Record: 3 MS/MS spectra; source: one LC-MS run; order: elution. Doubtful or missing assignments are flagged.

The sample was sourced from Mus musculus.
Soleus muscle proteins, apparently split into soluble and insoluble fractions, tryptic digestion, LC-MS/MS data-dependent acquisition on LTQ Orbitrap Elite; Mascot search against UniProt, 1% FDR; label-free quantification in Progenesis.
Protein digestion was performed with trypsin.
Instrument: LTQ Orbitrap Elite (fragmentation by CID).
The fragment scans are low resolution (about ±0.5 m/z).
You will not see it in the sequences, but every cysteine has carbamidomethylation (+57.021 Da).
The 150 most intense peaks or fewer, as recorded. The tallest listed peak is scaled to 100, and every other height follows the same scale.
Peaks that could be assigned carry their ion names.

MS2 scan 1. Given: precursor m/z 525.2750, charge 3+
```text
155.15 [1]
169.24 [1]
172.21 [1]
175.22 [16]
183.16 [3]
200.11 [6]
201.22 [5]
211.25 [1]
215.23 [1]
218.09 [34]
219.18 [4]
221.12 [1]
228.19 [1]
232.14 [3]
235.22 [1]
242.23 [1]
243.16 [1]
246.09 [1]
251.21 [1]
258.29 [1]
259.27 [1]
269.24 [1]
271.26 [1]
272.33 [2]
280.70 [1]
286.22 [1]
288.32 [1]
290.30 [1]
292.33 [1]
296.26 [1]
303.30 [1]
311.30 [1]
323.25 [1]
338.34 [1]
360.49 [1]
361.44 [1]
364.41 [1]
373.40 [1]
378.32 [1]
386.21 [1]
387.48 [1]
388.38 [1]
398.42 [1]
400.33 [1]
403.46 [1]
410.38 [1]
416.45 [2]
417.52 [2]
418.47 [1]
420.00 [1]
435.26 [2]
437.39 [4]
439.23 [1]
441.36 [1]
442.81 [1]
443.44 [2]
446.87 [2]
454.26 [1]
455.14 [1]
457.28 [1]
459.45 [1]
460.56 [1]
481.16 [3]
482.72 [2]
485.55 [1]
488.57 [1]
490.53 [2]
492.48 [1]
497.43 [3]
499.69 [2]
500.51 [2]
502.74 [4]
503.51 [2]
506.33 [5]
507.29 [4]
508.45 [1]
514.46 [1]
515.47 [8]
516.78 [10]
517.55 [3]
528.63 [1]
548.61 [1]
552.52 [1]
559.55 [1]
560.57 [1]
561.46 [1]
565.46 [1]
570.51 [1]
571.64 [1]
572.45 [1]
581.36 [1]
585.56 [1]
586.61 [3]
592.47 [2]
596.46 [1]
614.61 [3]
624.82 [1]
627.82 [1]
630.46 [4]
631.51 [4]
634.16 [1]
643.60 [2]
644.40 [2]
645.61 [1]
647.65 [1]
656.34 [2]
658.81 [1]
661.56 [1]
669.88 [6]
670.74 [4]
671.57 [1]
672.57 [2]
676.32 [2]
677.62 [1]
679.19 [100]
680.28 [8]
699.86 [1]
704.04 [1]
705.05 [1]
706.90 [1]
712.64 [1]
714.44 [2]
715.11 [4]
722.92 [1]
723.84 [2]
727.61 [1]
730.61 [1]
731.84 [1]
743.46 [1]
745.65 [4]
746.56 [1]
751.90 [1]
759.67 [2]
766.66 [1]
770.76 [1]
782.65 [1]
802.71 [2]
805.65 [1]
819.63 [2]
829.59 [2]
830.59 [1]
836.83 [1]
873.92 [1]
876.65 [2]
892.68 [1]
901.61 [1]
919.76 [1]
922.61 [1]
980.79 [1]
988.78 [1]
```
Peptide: no confident match

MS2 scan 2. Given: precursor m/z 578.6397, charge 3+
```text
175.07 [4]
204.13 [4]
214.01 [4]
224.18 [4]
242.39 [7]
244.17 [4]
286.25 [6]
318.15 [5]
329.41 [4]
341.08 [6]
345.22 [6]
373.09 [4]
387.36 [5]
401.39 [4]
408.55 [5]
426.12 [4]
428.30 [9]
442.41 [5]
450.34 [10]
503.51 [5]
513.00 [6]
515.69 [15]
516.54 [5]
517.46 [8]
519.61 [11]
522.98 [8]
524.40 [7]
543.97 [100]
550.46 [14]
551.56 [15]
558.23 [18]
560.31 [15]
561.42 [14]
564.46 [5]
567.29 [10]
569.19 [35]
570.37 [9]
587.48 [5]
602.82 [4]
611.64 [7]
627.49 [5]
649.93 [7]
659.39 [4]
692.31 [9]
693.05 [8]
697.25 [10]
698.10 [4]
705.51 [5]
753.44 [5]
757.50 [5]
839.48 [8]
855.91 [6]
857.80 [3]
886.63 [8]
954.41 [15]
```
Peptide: unassigned

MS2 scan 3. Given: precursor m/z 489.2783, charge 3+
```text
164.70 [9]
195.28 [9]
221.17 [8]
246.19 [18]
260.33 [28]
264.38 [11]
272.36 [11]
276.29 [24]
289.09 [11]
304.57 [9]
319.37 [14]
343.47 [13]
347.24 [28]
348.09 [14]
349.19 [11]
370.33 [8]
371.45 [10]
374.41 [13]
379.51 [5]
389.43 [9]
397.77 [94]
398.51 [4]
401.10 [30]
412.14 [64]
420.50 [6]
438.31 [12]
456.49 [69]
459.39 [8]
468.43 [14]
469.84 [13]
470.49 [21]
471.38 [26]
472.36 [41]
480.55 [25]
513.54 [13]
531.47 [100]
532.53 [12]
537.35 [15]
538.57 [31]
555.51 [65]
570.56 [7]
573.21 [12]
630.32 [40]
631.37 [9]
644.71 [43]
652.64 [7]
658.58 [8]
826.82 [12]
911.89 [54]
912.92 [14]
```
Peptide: not identified